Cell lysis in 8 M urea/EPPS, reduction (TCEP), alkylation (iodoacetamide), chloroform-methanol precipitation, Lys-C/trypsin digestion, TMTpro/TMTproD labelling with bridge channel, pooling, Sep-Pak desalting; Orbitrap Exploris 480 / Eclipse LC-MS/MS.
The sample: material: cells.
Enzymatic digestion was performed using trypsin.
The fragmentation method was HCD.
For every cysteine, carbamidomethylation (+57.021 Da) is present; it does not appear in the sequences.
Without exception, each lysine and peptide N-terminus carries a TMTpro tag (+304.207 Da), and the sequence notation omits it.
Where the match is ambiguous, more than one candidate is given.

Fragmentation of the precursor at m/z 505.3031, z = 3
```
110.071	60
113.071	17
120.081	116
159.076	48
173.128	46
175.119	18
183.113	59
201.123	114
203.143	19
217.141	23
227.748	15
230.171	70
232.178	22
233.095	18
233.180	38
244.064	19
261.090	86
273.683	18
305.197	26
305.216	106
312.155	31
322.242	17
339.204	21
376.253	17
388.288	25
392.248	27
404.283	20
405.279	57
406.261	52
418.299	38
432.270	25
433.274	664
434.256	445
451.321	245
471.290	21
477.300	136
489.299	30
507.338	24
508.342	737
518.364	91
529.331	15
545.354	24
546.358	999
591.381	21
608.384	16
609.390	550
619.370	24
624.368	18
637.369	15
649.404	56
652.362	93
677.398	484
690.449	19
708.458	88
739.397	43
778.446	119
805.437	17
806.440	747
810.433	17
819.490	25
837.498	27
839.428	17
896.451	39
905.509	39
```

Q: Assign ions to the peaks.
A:
- 451.321: y1 +K
- 508.342: y2 +G
- 609.390: y3 +T
- 305.197: y3 2+
- 708.458: y4 +V
- 837.498: y5 +E
- 433.274: b1 +Q
- 546.358: b2 +L
- 677.398: b3 +M
- 806.440: b4 +E
- 905.509: b5 +V
- 591.381: y3-H2O
- 690.449: y4-H2O
- 819.490: y5-H2O
- 529.331: b2-NH3
- 405.279: a1
- 518.364: a2
- 649.404: a3
- 778.446: a4
- 159.076: internal-TG
- 173.128: internal-VT-CO
- 183.113: internal-VT-H2O
- 201.123: internal-VT
- 233.095: internal-ME-CO
- 261.090: internal-ME
- 305.216: intact tag

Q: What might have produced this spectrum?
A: QLMEVTGK (prob. 99%)

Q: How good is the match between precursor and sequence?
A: Error in ppm: +2.9 (calculated m/z 505.3016).

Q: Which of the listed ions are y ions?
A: y1, y2, y3, y4 and y5.